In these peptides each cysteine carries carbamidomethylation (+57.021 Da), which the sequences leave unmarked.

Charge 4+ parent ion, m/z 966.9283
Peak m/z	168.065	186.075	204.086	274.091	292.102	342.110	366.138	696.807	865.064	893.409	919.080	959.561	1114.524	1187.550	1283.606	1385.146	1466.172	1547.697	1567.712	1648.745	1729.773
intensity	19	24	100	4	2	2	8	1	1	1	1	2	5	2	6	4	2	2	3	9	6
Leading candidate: unidentified

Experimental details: The digesting enzyme was trypsin. Fragmentation: HCD.